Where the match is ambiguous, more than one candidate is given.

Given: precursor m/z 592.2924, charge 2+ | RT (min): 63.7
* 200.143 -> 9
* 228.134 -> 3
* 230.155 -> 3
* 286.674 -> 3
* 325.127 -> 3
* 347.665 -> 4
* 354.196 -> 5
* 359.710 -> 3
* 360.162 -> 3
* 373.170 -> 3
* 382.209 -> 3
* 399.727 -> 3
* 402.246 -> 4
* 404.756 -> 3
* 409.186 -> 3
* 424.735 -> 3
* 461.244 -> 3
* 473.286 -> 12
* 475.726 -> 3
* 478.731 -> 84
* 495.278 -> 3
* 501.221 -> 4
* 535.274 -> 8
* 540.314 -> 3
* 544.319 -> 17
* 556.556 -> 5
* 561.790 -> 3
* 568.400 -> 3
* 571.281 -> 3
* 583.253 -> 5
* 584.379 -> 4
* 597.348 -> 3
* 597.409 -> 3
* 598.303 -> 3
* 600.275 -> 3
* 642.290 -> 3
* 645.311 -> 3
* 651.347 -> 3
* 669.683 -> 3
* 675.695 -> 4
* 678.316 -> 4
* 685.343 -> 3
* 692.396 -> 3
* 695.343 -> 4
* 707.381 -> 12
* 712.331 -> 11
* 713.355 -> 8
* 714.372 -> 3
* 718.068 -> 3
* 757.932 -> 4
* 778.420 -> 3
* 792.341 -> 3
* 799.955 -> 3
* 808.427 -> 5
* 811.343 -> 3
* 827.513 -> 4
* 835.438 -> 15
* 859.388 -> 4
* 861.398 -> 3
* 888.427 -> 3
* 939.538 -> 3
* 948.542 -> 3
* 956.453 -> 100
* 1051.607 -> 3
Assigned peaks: 712.331 is y5, 859.388 is y6, 956.453 is y7, 478.731 is y7^2, 535.274 is y8^2, 228.134 is b2, 347.665 is y5-H2O^2, 200.143 is a2
Best hit: NLPFDFTW(ox)K (tentative, 40%); alternatively other (tentative, 60%)
Neutral mass: 1182.570 Da

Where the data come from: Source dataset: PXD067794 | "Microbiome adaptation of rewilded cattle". The sample derives from Bos taurus. Sample conditions: material: feces; setting: rewilded free-ranging herd, forest and coastal foraging; extract: microbial cell protein, in-gel tryptic digest. The digest was prepared with trypsin. Spectra were acquired on timsTOF Pro.